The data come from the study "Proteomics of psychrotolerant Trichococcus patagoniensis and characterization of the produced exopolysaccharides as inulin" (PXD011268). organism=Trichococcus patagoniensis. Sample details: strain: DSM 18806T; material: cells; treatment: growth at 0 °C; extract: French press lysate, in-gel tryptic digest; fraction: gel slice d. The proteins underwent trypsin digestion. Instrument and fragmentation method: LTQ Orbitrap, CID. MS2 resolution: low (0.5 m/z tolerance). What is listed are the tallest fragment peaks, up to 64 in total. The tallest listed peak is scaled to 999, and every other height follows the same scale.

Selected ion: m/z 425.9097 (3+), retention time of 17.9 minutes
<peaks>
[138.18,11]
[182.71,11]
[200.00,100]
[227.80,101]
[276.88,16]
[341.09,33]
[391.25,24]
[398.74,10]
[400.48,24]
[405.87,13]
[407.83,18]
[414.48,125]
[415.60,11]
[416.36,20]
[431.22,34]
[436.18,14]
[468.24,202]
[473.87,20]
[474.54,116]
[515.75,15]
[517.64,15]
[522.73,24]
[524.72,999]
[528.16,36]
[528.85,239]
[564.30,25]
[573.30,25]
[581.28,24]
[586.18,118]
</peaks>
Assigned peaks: a2 (200.00) | b3 (341.09) | y8²⁺ (468.24) | y9²⁺ (524.72) | y10²⁺ (581.28)
Call: NLLSQQGIM[Oxidation]KK (confidence 90%)
PTMs: oxidation on M9 | Molecular formula: C54H98N16O17S | Theoretical neutral mass: 1274.7017 Da | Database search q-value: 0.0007 | Source protein: Small ribosomal subunit protein bS16 (rpsP, A0A2T5IAE5) | Position in protein: 72-82 | Order not shown by the fragments: S4-K11